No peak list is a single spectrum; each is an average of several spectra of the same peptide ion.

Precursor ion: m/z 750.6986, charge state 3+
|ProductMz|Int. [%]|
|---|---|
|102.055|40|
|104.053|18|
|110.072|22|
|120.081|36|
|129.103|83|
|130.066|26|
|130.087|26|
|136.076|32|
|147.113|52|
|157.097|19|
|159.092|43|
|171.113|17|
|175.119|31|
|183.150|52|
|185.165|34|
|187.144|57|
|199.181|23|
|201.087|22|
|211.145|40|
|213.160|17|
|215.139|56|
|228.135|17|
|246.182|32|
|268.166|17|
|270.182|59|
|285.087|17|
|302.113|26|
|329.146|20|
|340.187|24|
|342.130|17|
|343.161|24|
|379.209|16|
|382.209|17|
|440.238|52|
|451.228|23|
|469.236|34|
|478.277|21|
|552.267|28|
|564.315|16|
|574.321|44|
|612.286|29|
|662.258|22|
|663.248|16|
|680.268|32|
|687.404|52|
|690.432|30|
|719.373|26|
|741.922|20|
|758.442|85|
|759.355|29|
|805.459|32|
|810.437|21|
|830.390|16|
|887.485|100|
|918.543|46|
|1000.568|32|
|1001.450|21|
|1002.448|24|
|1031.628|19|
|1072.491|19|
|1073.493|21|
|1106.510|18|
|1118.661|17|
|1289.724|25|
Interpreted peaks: 147.113 is y1 +K, 246.182 is y2 +V, 574.321 is y5 +NDV, 687.404 is y6 +L, 758.442 is y7 +A, 887.485 is y8 +E, 1000.568 is y9 +L, 302.113 is b2 +WD, 129.103 is y1-H2O, 130.087 is y1-NH3, 663.248 is b5-H2O, 329.146 is internal NDV, 340.187 is internal PIE, 343.161 is internal LND, 469.236 is internal PIEE, 102.055 is immonium E, 136.076 is immonium Y, 159.092 is immonium W
Assignment: WDYN[Deamidated]TPIEETLEALNDVVK
Match confidence: 0.90
Modified residues: deamidation on N4
Formula: C101H152N22O36
Calculated monoisotopic mass: 2249.0740 Da
Intensity explained: 38%
Bonds covered: 8 of 18
Protein match: 1-deoxyxylulose-5-phosphate synthase YajO (yajO, P77735)
Organism: Escherichia coli
Residues whose order the peaks leave open: W1-D2, Y3-T10, N15-V17

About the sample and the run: Sample species: Escherichia coli. The peptide ions were fragmented by HCD.